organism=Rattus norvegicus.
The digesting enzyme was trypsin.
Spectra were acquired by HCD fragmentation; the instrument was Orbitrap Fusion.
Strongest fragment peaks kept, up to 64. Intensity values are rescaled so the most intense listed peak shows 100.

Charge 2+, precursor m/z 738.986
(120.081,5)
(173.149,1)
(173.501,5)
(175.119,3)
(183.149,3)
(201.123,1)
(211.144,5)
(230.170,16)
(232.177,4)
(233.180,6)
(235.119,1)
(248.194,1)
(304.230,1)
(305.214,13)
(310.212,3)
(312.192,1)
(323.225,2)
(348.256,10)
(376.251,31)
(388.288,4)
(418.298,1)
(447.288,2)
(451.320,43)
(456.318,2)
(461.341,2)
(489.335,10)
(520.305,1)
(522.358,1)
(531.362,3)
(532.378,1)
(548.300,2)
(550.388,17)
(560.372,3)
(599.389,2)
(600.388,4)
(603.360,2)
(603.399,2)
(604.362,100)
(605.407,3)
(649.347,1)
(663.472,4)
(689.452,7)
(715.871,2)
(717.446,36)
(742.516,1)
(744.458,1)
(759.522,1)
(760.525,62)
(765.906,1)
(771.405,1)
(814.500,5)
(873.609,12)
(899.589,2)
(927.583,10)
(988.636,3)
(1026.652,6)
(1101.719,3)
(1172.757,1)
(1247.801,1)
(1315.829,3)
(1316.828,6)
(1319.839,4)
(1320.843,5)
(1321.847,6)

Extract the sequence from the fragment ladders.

The 2+ precursor ion, m/z 738.986, has neutral mass 1475.957 Da.

y ions, from the C-terminus, starting at water plus a proton (19.018):
y1 451.320: +432.302 = K(+304.21)
y2 550.388: +99.068 = V
y3 663.472: +113.084 = L/I
y4 760.525: +97.053 = P
y5 873.609: +113.084 = L/I
y6 988.636: +115.027 = D
y7 1101.719: +113.083 = L/I
Subtracting the last y ion from MH+: 375.25 = A with the terminal +304.21

b ladder, starting at 1.007 for a proton, read from the N-terminus:
b1 376.251: +375.244 = A with the terminal +304.21
b2 489.335: +113.084 = L/I
b3 604.362: +115.027 = D
b4 717.446: +113.084 = L/I
b5 814.500: +97.054 = P
b6 927.583: +113.083 = L/I
b7 1026.652: +99.069 = V
MH+ - H2O - last b ion: 432.30 = K(+304.21)

matched_peptide = [+304.2071]-ALDIPLVK[+304.2071]; calculated_mass = 1475.957 Da. Telling L from I takes more than these masses.

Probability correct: 0.99
Matched peaks: 451.320: y1 | 550.388: y2 | 663.472: y3 | 760.525: y4 | 873.609: y5 | 988.636: y6 | 1101.719: y7 | 376.251: b1 | 489.335: b2 | 604.362: b3 | 717.446: b4 | 814.500: b5 | 927.583: b6 | 1026.652: b7 | 532.378: y2-H2O | 742.516: y4-H2O | 348.256: a1 | 461.341: a2 | 689.452: a4 | 899.589: a6 | 183.149: int. IP-CO | 211.144: int. IP | 310.212: int. PLV | 305.214: intact tag